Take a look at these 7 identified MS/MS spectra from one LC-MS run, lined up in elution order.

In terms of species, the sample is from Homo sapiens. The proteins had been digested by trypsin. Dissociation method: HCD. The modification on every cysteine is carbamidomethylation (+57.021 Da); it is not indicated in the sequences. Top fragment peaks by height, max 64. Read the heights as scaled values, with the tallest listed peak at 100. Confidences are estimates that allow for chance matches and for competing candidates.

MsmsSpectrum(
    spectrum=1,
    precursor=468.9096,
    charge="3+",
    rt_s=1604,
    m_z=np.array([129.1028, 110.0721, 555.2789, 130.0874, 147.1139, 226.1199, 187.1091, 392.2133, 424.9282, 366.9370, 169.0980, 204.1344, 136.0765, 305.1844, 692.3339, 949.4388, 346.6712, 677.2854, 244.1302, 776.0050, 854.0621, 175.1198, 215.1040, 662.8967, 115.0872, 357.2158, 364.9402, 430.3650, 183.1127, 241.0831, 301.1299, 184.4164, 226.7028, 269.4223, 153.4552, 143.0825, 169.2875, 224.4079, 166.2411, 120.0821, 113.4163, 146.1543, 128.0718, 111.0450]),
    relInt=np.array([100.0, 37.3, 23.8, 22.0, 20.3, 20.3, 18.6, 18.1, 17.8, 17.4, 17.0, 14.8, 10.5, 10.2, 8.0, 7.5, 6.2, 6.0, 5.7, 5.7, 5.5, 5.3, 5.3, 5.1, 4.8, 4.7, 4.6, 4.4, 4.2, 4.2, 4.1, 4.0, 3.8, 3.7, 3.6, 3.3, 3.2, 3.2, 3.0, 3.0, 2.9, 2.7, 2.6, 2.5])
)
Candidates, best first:
1. VDKLN(deam)AAHYSTGK 99%
Modified residues: deamidation on N5
Species: Homo sapiens
Fragment assignments:
147.1139: y1
204.1344: y2
305.1844: y3
392.2133: y4
555.2789: y5
692.3339: y6
346.6712: y6 2+
949.4388: y9
215.1040: b2
129.1028: y1-H2O
130.0874: y1-NH3
187.1091: a2
115.0872: int AA-CO
143.0825: int AA
244.1302: int DK
301.1299: int HY
357.2158: int DKL
110.0721: immonium H
136.0765: immonium Y

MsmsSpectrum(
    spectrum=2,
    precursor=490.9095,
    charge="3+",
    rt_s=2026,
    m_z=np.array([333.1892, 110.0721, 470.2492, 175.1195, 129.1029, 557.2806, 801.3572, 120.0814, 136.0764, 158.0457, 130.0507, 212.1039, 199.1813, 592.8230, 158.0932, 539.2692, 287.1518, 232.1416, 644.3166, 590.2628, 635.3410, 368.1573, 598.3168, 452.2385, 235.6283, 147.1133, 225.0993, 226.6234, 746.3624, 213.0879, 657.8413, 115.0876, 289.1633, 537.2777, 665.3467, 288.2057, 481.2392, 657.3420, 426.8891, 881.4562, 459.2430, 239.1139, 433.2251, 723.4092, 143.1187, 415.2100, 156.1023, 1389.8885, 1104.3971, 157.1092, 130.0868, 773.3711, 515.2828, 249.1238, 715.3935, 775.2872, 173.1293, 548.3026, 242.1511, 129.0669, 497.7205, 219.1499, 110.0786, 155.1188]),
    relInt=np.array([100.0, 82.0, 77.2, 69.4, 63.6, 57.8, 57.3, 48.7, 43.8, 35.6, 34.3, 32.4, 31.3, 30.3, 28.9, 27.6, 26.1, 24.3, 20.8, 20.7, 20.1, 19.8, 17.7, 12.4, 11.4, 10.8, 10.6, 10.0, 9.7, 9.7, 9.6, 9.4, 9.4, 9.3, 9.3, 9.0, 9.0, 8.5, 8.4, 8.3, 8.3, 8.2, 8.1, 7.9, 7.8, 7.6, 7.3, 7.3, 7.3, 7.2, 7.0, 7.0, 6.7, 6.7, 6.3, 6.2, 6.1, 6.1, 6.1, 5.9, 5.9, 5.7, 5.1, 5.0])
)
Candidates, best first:
1. (ac)-DEFRPNLSHTGR 99%
Modified residues: acetylation on the N-terminus
Species: Homo sapiens
Fragment assignments:
175.1195: y1
232.1416: y2
333.1892: y3
470.2492: y4
235.6283: y4 2+
557.2806: y5
881.4562: y8
592.8230: y10 2+
657.3420: y11 2+
158.0457: b1
590.2628: b4
801.3572: b6
157.1092: y1-H2O
158.0932: y1-NH3
452.2385: y4-H2O
226.6234: y4-H2O 2+
539.2692: y5-H2O
130.0507: a1
212.1039: int PN
225.0993: int SH
239.1139: int HT
110.0721: immonium H
120.0814: immonium F
657.8413: y11 2+ isotope

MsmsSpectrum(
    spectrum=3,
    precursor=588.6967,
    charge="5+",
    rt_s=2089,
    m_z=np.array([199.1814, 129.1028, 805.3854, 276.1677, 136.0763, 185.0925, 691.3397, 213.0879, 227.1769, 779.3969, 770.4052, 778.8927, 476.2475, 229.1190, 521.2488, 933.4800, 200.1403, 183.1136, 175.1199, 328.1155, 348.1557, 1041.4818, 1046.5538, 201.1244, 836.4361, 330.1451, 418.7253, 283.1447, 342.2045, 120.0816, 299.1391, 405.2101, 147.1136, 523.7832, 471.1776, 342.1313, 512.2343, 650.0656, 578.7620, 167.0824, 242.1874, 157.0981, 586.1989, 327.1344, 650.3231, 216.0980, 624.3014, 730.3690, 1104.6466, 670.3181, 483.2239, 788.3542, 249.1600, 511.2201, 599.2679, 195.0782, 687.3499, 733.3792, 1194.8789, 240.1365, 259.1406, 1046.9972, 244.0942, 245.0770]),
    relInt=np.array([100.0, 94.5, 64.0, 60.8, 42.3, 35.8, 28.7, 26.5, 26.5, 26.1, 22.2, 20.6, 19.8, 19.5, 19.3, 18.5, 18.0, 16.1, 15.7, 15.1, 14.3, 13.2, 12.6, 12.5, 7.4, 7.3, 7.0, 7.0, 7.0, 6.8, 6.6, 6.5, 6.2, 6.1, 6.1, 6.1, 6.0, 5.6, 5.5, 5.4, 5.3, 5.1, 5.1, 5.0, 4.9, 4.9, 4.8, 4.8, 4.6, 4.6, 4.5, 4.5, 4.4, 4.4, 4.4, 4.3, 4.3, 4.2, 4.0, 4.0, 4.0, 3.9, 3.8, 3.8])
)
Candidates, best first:
1. IIDPDEEKAKQDPSYYLKNTNAETR picked at isotope +1 90%
Modified residues: none
Species: Homo sapiens
Fragment assignments:
175.1199: y1
276.1677: y2
405.2101: y3
476.2475: y4
691.3397: y6
805.3854: y7
933.4800: y8
1046.5538: y9
523.7832: y9 2+
730.3690: y12 2+
778.8927: y13 2+
227.1769: b2
342.2045: b3
259.1406: y2-NH3
788.3542: y7-NH3
199.1814: a2
157.0981: int PS-CO
167.0824: int PS-H2O
185.0925: int PS
200.1403: int KA
201.1244: int ID-CO
213.0879: int DP
216.0980: int NT
229.1190: int ID
242.1874: int LK
244.0942: int QD
245.0770: int DE
299.1391: int YY-CO
327.1344: int YY
328.1155: int DPD
330.1451: int NTN
342.1313: int PDE
348.1557: int PSY
471.1776: int PDEE
511.2201: int PSYY
599.2679: int PDEEK
624.3014: int PSYYL
136.0763: immonium Y
779.3969: y13 2+ isotope

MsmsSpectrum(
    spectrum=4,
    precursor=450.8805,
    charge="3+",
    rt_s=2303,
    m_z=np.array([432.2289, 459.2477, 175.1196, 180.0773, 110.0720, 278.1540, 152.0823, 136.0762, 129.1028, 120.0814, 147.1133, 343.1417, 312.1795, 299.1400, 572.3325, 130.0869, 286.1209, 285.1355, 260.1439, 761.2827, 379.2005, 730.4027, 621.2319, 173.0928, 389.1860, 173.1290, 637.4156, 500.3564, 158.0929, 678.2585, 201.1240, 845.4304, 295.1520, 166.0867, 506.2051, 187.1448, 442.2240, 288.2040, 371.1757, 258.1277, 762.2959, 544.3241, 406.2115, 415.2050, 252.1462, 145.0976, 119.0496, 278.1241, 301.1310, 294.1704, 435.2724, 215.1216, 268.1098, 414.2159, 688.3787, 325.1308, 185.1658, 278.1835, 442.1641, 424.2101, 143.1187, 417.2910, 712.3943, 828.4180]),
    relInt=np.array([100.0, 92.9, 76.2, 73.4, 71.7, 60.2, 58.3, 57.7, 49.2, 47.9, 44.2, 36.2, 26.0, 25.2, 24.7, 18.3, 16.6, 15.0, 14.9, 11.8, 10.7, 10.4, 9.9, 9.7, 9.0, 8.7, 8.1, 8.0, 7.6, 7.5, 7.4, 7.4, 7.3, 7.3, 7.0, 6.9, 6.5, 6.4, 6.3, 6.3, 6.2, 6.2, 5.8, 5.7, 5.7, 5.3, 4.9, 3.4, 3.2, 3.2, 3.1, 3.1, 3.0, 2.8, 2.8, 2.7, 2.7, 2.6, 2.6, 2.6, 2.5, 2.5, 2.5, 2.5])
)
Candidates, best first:
1. (ac)-HYYDGTIFHR 99%
Modified residues: acetylation on the N-terminus
Species: Homo sapiens
Fragment assignments:
175.1196: y1
312.1795: y2
459.2477: y3
572.3325: y4
730.4027: y6
845.4304: y7
180.0773: b1
343.1417: b2
506.2051: b3
621.2319: b4
678.2585: b5
158.0929: y1-NH3
294.1704: y2-H2O
295.1520: y2-NH3
442.2240: y3-NH3
278.1540: y4-NH3 2+
712.3943: y6-H2O
414.2159: y7-H2O 2+
325.1308: b2-H2O
152.0823: a1
285.1355: int FH
442.1641: int YYD
110.0720: immonium H
120.0814: immonium F
136.0762: immonium Y

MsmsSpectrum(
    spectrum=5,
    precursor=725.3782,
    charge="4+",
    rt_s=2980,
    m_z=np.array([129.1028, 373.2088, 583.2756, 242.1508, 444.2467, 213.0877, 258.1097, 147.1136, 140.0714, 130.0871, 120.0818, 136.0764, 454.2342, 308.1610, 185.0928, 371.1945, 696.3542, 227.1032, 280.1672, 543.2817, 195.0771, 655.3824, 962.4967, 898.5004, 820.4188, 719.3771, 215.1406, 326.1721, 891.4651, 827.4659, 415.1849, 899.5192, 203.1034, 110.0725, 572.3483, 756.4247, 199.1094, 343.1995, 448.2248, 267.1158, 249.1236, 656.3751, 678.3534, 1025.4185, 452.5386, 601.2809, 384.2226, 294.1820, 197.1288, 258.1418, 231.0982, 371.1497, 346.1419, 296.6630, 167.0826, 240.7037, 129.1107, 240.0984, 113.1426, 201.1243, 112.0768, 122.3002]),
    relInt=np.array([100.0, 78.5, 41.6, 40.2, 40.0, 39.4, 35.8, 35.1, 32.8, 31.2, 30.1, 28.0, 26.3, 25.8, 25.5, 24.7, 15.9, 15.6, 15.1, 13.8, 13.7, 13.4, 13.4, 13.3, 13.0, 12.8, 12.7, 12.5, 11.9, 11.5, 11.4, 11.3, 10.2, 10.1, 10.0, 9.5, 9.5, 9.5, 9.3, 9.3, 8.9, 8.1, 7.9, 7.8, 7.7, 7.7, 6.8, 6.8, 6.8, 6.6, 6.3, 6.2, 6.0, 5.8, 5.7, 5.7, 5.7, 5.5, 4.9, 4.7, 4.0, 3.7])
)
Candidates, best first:
1. ETLQELYKEFKGDEILAATM(ox)KAPEK 90%
Modified residues: oxidation on M20
Species: Homo sapiens
Fragment assignments:
147.1136: y1
373.2088: y3
444.2467: y4
572.3483: y5
719.3771: y6
820.4188: y7
891.4651: y8
962.4967: y9
231.0982: b2
601.2809: b5
129.1028: y1-H2O
130.0871: y1-NH3
258.1418: y2-H2O
655.3824: y6-CH4SO
756.4247: y7-CH4SO
827.4659: y8-CH4SO
898.5004: y9-CH4SO
213.0877: b2-H2O
326.1721: b3-H2O
454.2342: b4-H2O
583.2756: b5-H2O
696.3542: b6-H2O
203.1034: a2
197.1288: int TL-H2O
199.1094: int PE-CO
215.1406: int TL
227.1032: int PE
240.0984: int QE-H2O
242.1508: int LQ
258.1097: int QE
343.1995: int TLQ
371.1945: int LQE
415.1849: int GDEI
448.2248: int ATM(ox)K
120.0818: immonium F
136.0764: immonium Y

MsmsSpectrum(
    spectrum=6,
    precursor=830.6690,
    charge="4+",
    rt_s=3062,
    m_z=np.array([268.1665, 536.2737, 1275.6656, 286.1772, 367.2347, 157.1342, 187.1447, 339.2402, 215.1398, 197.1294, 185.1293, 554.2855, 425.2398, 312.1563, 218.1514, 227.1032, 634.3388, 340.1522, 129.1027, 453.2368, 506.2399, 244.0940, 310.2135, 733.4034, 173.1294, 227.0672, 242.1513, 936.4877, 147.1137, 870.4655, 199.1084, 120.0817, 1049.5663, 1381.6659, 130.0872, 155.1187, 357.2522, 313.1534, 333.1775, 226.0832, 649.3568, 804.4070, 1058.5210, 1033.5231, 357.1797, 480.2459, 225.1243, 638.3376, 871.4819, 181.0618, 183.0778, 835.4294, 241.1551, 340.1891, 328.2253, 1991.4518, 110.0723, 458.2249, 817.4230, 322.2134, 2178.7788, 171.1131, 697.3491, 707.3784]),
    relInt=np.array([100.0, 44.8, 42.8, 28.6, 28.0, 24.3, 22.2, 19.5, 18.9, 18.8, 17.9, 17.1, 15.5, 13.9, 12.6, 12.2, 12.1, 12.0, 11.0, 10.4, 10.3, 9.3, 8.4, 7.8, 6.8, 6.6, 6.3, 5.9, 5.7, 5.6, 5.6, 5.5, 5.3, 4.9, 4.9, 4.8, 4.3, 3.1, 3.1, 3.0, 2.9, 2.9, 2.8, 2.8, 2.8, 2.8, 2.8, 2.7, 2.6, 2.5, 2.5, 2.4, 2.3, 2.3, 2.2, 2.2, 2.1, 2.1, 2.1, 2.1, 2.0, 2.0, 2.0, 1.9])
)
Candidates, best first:
1. (pyro)-QDIITLQDPTNLDKFNVSNFYHVKNNMK 90%
Modified residues: cyclisation to pyroglutamate on the N-terminus
Species: Homo sapiens
Fragment assignments:
147.1137: y1
506.2399: y4
634.3388: y5
733.4034: y6
870.4655: y7
1033.5231: y8
1381.6659: y11
227.0672: b2
340.1522: b3
453.2368: b4
554.2855: b5
1058.5210: b27 3+
129.1027: y1-H2O
130.0872: y1-NH3
536.2737: b5-H2O
649.3568: b6-H2O
312.1563: a3
425.2398: a4
310.2135: int IIT-H2O
313.1534: int PTN
328.2253: int IIT
357.1797: int LQD
458.2249: int TLQD
110.0723: immonium H
120.0817: immonium F

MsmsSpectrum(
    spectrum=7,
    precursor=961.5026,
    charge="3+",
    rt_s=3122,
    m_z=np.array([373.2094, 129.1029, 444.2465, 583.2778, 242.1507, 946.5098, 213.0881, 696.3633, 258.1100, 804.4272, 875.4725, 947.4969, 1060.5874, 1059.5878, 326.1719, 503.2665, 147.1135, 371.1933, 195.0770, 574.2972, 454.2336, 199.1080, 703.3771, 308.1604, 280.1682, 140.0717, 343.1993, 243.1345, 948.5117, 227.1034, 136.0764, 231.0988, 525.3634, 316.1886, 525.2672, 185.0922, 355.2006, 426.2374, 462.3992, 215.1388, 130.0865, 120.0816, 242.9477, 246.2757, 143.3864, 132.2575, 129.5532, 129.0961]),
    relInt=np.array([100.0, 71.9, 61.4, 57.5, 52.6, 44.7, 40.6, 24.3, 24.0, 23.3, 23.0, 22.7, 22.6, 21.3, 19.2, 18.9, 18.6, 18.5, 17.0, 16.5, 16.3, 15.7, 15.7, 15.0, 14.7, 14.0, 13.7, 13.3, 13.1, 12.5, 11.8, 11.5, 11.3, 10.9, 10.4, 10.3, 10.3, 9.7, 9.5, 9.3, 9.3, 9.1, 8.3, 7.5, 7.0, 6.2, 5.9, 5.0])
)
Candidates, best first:
1. ETLQELYKEFKGDEILAATMKAPEK 90%
Modified residues: none
Species: Homo sapiens
Fragment assignments:
147.1135: y1
373.2094: y3
444.2465: y4
703.3771: y6
804.4272: y7
875.4725: y8
946.5098: y9
1059.5878: y10
231.0988: b2
503.2665: b8 2+
129.1029: y1-H2O
130.0865: y1-NH3
355.2006: y3-H2O
426.2374: y4-H2O
213.0881: b2-H2O
326.1719: b3-H2O
454.2336: b4-H2O
583.2778: b5-H2O
696.3633: b6-H2O
316.1886: a3
199.1080: int PE-CO
215.1388: int TL
227.1034: int PE
242.1507: int LQ
243.1345: int EL
258.1100: int QE
343.1993: int TLQ
371.1933: int LQE
120.0816: immonium F
136.0764: immonium Y
1060.5874: y10 isotope